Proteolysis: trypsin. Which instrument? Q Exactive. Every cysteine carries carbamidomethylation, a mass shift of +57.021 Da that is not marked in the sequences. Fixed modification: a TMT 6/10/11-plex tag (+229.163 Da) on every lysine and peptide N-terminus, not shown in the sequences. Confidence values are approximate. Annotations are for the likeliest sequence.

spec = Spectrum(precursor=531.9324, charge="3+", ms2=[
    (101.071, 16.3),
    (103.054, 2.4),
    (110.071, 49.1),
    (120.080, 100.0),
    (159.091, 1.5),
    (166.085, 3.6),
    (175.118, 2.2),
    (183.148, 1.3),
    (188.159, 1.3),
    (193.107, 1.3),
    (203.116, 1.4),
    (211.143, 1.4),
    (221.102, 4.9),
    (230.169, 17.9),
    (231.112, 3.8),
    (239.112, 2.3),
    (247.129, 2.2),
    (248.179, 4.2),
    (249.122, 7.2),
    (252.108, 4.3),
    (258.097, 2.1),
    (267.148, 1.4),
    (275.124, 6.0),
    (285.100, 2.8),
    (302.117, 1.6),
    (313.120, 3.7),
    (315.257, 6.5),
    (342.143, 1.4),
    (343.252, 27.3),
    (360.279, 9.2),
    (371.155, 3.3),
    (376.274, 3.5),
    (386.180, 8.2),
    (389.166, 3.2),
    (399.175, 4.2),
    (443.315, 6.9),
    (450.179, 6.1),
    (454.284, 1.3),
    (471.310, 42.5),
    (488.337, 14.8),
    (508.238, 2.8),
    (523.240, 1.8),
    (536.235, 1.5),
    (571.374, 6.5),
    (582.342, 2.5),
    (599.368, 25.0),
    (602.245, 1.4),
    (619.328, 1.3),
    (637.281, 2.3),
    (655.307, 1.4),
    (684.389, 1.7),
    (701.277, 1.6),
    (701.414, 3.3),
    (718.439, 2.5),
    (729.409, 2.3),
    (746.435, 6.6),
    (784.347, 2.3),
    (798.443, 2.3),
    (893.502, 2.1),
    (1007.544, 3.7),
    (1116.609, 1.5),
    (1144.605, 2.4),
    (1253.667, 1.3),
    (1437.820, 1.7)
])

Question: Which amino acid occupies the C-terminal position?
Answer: Phenylalanine, F.

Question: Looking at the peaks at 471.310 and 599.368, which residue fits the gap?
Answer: The step is 128.058; glutamine (Q) has residue mass 128.059 and matches it.

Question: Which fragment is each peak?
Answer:
166.09 y1 +F
313.12 y2 +M[Oxidation]
450.18 y3 +H
701.28 y5 +NH
343.25 b1 +L
471.31 b2 +Q
599.37 b3 +Q
746.44 b4 +F
893.50 b5 +F
1007.54 b6 +N
1144.61 b7 +H
249.12 y2-CH4SO
386.18 y3-CH4SO
523.24 y4-CH4SO
637.28 y5-CH4SO
784.35 y6-CH4SO
454.28 b2-NH3
582.34 b3-NH3
729.41 b4-NH3
315.26 a1
443.32 a2
571.37 a3
718.44 a4
1116.61 a7
247.13 internal HH-CO
252.11 internal NH
275.12 internal HH
285.10 internal HM[Oxidation]
389.17 internal NHH
399.18 internal FNH
536.24 internal FNHH
101.07 imm. Q
110.07 imm. H
120.08 imm. F
230.17 cleaved tag

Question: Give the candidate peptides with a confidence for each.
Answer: LQQFFNHHM[Oxidation]F (very strong, 98%)

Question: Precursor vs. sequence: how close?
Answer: Referenced to the computed m/z of 531.9326, the error is -0.5 ppm.